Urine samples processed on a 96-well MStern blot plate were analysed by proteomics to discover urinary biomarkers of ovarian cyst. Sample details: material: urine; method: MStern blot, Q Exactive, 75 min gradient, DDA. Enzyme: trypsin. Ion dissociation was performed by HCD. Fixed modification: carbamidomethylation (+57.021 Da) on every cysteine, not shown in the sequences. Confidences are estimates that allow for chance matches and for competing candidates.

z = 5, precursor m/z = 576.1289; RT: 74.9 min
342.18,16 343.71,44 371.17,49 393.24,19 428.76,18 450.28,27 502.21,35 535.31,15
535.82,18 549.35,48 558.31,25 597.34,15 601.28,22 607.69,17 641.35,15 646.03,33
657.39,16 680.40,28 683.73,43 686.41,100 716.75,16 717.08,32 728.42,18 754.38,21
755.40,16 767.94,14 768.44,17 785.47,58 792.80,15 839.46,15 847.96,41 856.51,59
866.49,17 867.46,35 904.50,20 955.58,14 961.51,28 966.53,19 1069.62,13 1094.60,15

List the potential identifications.
CPLMVKVLDAVRGSPAINVAVHVFRK
Probability correct: 99%

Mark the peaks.
342.18 (int PLM), 343.71 (y(5)++), 371.17 (b(3)), 393.24 (y(6)++), 428.76 (y(7)++), 450.28 (y(3)), 502.21 (b(4)), 535.31 (y(9)++), 535.82 (y(9)++ isotope), 549.35 (y(4)), 601.28 (b(5)), 607.69 (y(17)+++), 641.35 (b(18)+++), 646.03 (y(18)+++), 683.73 (y(19)+++), 686.41 (y(5)), 716.75 (y(20)+++), 717.08 (y(20)+++ isotope), 755.40 (b(14)-NH3++), 785.47 (y(6)), 847.96 (b(16)++), 856.51 (y(7)), 904.50 (b(17)++), 955.58 (y(8)), 961.51 (b(18)++), 1069.62 (y(9))

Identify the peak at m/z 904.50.
At m/z 904.50: b(17)++, corresponding to the first 17 residues (CPLMVKVLDAVRGSPAI), charge 2+.

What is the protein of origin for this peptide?
Transthyretin (TTR, P02766), residues 30 to 55.